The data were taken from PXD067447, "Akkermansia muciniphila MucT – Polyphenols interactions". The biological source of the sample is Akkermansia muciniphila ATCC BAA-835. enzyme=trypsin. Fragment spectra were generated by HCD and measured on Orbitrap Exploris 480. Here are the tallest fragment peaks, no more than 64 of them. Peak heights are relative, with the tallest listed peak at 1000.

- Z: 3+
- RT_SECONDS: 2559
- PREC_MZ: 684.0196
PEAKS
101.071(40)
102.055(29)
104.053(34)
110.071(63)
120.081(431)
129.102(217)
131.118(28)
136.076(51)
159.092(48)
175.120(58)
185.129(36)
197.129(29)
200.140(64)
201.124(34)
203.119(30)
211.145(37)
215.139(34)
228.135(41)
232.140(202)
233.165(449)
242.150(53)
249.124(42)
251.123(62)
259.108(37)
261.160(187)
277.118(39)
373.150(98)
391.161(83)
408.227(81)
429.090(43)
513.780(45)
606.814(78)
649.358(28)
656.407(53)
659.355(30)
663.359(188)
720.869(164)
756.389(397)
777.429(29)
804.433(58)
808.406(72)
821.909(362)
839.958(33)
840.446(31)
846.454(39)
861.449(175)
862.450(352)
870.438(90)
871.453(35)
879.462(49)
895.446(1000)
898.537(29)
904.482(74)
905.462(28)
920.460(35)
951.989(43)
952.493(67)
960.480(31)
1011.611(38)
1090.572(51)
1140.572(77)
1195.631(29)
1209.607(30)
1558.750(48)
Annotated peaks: 175.120 y1 +R; 232.140 y2 +G; 870.438 y8; 513.780 y9²⁺ +R; 606.814 y10²⁺ +W; 663.359 y11²⁺ +I; 720.869 y12²⁺ +D; 756.389 y13²⁺ +A; 821.909 y14²⁺ +M; 895.446 y15²⁺ +F; 951.989 y16²⁺ +I; 261.160 b2 +FI; 408.227 b3 +F; 233.165 a2; 185.129 int. AI; 101.071 Imm-Q; 104.053 Imm-M; 120.081 Imm-F; 159.092 Imm-W; 952.493 y16²⁺+i
Rank 1: FIFMADIWRPQNAIDGR - 99%
Mods: none
Elemental formula: C94H140N26O24S
Monoisotopic mass: 2049.0255 Da
Share of listed intensity explained: 61%
Protein match: Beta-glucanase (Amuc_0697, B2UPZ9)
Organism: Akkermansia muciniphila
Precursor neutral mass: 2049.037 Da
Order taken from the database: P10-D15